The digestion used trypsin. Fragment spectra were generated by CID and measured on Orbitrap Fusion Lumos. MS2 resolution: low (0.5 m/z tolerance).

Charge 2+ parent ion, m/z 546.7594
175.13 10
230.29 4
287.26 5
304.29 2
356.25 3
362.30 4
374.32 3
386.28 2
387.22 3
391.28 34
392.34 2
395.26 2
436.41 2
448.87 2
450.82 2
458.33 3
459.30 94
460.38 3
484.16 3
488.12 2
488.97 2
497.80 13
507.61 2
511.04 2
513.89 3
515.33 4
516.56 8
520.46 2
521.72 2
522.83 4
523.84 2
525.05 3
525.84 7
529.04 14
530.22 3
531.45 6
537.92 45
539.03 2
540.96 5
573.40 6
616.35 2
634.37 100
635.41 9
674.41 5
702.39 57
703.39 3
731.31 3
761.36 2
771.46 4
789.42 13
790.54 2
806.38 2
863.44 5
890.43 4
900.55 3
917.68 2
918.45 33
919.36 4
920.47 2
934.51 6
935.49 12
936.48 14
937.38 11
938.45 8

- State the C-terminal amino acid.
  R (arginine).

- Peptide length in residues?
  Peptide length = 9 residues.

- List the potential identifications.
  [TMT6plex]-GGDGGESER (confident)

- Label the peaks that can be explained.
  - 175.13: y1
- 287.26: b1
- 374.32: y3-NH3
- 391.28: y3
- 392.34: y3 isotope
- 459.30: b3
- 460.38: b3 isotope
- 537.92: parent-H2O++
- 573.40: b5
- 634.37: y6
- 635.41: y6 isotope
- 674.41: a6
- 702.39: b6
- 703.39: b6 isotope
- 731.31: y7-H2O
- 771.46: b7-H2O
- 789.42: b7
- 790.54: b7 isotope
- 890.43: a8
- 900.55: b8-H2O
- 918.45: b8
- 919.36: b8 isotope

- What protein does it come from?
  Transcription elongation regulator 1 (TCERG1, O14776), residues 5 to 13.